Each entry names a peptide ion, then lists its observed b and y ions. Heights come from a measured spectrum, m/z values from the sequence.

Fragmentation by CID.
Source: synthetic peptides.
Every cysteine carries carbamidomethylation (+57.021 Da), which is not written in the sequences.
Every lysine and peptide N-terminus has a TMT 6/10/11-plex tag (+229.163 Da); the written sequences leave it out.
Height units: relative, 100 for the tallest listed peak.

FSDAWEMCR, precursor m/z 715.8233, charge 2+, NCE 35
BEGIN PEAKS
335.150  1.00 (y2)
377.239  8.00 (b1)
464.271  7.00 (b2)
466.190  20.00 (y3)
579.298  99.02 (b3)
595.233  4.00 (y4)
650.335  17.00 (b4)
781.312  8.00 (y5)
836.414  16.00 (b5)
852.349  100.00 (y6)
965.457  42.99 (b6)
967.376  8.00 (y7)
1054.408  18.01 (y8)
1096.497  14.00 (b7)
1256.528  6.00 (b8)
END PEAKS

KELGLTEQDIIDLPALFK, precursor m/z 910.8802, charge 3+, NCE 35
BEGIN PEAKS
358.739  1.00 (b2^2)
376.276  5.00 (y1)
402.763  3.00 (y5^2)
443.792  2.00 (b4^2)
459.305  1.00 (y6^2)
500.334  2.00 (b5^2)
523.344  12.00 (y2)
550.858  3.00 (b6^2)
587.428  2.00 (b1)
615.379  7.00 (b7^2)
636.428  7.00 (y3)
679.408  8.00 (b8^2)
707.465  6.00 (y4)
716.471  3.00 (b2)
736.922  81.01 (b9^2)
793.464  45.00 (b10^2)
804.518  100.00 (y5)
829.555  3.00 (b3)
850.006  28.00 (b11^2)
866.490  2.00 (y13^2)
886.576  2.00 (b4)
917.602  11.00 (y6)
951.543  1.00 (y15^2)
964.061  58.98 (b13^2)
999.660  4.00 (b5)
1012.588  4.00 (b14^2)
1032.629  22.00 (y7)
1048.106  9.00 (b15^2)
1100.708  2.00 (b6)
1104.648  9.00 (b16^2)
1145.713  15.00 (y8)
1178.182  4.00 (b17^2)
1229.751  3.00 (b7)
1258.797  5.00 (y9)
1357.809  1.00 (b8)
1373.824  2.00 (y10)
1472.836  1.00 (b9)
1585.920  1.00 (b10)
1927.115  2.00 (b13)
END PEAKS

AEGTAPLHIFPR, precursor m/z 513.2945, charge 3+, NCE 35
BEGIN PEAKS
175.119  6.00 (y1)
272.172  10.00 (y2)
301.207  2.00 (b1)
335.195  81.01 (y5^2)
391.737  6.00 (y6^2)
419.240  60.01 (y3)
430.250  7.00 (b2)
440.264  64.99 (y7^2)
475.782  8.00 (y8^2)
487.271  4.00 (b3)
503.780  100.00 (b8^2)
532.324  95.02 (y4)
554.817  6.00 (y10^2)
560.322  33.01 (b9^2)
588.319  20.00 (b4)
619.338  3.00 (y11^2)
633.856  13.00 (b10^2)
659.356  100.00 (b5)
669.383  58.01 (y5)
682.382  3.00 (b11^2)
756.409  2.00 (b6)
782.467  10.00 (y6)
869.493  62.01 (b7)
879.520  14.00 (y7)
END PEAKS

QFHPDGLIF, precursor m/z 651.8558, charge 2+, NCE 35
BEGIN PEAKS
279.170  1.00 (y2)
358.229  1.00 (b1)
427.722  9.00 (b5^2)
456.232  27.00 (b6^2)
505.297  4.00 (b2)
512.774  100.00 (b7^2)
569.316  85.01 (b8^2)
642.356  22.00 (b3)
661.356  5.00 (y6)
854.436  2.00 (b5)
911.457  1.00 (b6)
1024.541  3.00 (b7)
END PEAKS

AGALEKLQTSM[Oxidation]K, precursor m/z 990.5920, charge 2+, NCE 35
BEGIN PEAKS
301.207  15.15 (b1)
358.229  7.57 (b2)
376.276  65.14 (y1)
429.266  37.89 (b3)
514.829  1.52 (b6^2)
523.311  13.64 (y2)
542.350  42.43 (b4)
571.371  7.57 (b7^2)
610.343  24.24 (y3)
635.400  6.06 (b8^2)
655.399  63.62 (y7^2)
671.393  60.60 (b5)
685.924  4.54 (b9^2)
711.391  62.11 (y4)
719.921  9.09 (y8^2)
729.440  15.15 (b10^2)
776.463  27.27 (y9^2)
802.958  21.22 (b11^2)
811.981  21.22 (y10^2)
839.449  34.84 (y5)
840.492  60.60 (y11^2)
952.534  46.97 (y6)
1028.651  80.32 (b6)
1141.734  87.89 (b7)
1269.793  100.00 (b8)
1309.791  48.49 (y7)
1370.841  57.57 (b9)
1438.834  22.73 (y8)
1457.873  36.35 (b10)
1551.918  4.54 (y9)
1604.908  25.76 (b11)
1622.955  18.18 (y10)
1679.977  13.64 (y11)
END PEAKS

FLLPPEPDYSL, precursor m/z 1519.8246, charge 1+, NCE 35
BEGIN PEAKS
490.323  9.00 (b2)
594.277  3.00 (y5)
603.407  29.00 (b3)
700.460  2.00 (b4)
820.372  2.00 (y7)
917.425  100.00 (y8)
926.555  15.00 (b6)
1030.509  7.00 (y9)
1138.635  14.00 (b8)
1143.593  1.00 (y10)
1301.698  4.00 (b9)
1388.730  6.00 (b10)
END PEAKS

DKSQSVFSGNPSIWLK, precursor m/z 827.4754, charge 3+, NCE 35
BEGIN PEAKS
345.197  3.00 (b1)
376.276  12.00 (y1)
459.276  3.00 (b4^2)
486.808  5.00 (y6^2)
489.360  15.00 (y2)
502.792  7.00 (b5^2)
543.829  2.00 (y7^2)
552.327  15.00 (b6^2)
625.861  17.00 (b7^2)
669.377  12.00 (b8^2)
675.439  39.99 (y3)
689.390  3.00 (y10^2)
697.888  11.00 (b9^2)
754.909  100.00 (b10^2)
788.523  12.00 (y4)
789.487  10.00 (b3)
803.435  6.00 (b11^2)
846.951  15.00 (b12^2)
875.555  6.00 (y5)
889.986  6.00 (y14^2)
903.494  18.99 (b13^2)
917.546  2.00 (b4)
972.608  41.99 (y6)
996.533  13.00 (b14^2)
1004.578  1.00 (b5)
1053.075  5.00 (b15^2)
1068.615  6.00 (y15^2)
1086.651  3.00 (y7)
1103.646  5.00 (b6)
1143.672  6.00 (y8)
1230.704  6.00 (y9)
1250.714  3.00 (b7)
1337.747  2.00 (b8)
1377.773  3.00 (y10)
1394.768  2.00 (b9)
1508.811  7.00 (b10)
END PEAKS

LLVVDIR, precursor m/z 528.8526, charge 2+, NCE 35
BEGIN PEAKS
175.119  4.00 (y1)
288.203  85.01 (y2)
343.254  2.00 (b1)
456.338  1.00 (b2)
555.407  2.00 (b3)
654.475  1.00 (b4)
714.451  2.00 (y6)
769.502  100.00 (b5)
882.586  1.00 (b6)
END PEAKS

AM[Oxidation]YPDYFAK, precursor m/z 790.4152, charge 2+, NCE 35
BEGIN PEAKS
301.207  9.00 (b1)
376.276  11.00 (y1)
447.313  10.00 (y2)
448.243  7.00 (b2)
485.266  1.00 (y6^2)
594.381  6.00 (y3)
611.306  14.00 (b3)
757.445  100.00 (y4)
823.386  37.01 (b5)
872.472  3.00 (y5)
969.524  42.99 (y6)
986.449  3.00 (b6)
1132.588  12.00 (y7)
1133.517  8.00 (b7)
1204.555  7.00 (b8)
1279.623  5.00 (y8)
END PEAKS

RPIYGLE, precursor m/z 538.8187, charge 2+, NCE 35
BEGIN PEAKS
261.145  8.00 (y2)
318.166  5.00 (y3)
380.239  15.00 (b4^2)
386.271  27.00 (b1)
408.750  54.00 (b5^2)
465.292  100.00 (b6^2)
481.229  15.00 (y4)
483.324  2.00 (b2)
596.408  6.00 (b3)
691.366  11.00 (y6)
759.471  8.00 (b4)
816.493  18.01 (b5)
929.577  11.00 (b6)
END PEAKS

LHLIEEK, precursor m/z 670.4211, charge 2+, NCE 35
BEGIN PEAKS
343.254  49.00 (b1)
376.276  37.01 (y1)
418.266  1.00 (b5^2)
480.313  60.01 (b2)
499.298  17.00 (y6^2)
505.318  46.00 (y2)
593.397  74.02 (b3)
634.361  68.99 (y3)
706.481  37.01 (b4)
747.445  100.00 (y4)
835.524  35.01 (b5)
860.529  72.02 (y5)
964.567  26.00 (b6)
997.588  91.99 (y6)
END PEAKS

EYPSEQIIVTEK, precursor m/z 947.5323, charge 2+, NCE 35
BEGIN PEAKS
359.213  37.01 (b1)
376.276  30.00 (y1)
505.318  17.00 (y2)
522.276  54.00 (b2)
606.366  56.98 (y3)
619.329  3.00 (b3)
686.898  2.00 (y10^2)
705.434  45.00 (y4)
706.361  14.00 (b4)
768.430  12.00 (y11^2)
818.518  40.99 (y5)
835.404  24.00 (b5)
931.603  17.00 (y6)
963.462  25.00 (b6)
1059.661  23.00 (y7)
1076.546  35.01 (b7)
1189.630  40.99 (b8)
1275.736  7.00 (y9)
1288.699  40.99 (b9)
1372.788  100.00 (y10)
1389.746  10.00 (b10)
1518.789  17.00 (b11)
1535.852  28.00 (y11)
END PEAKS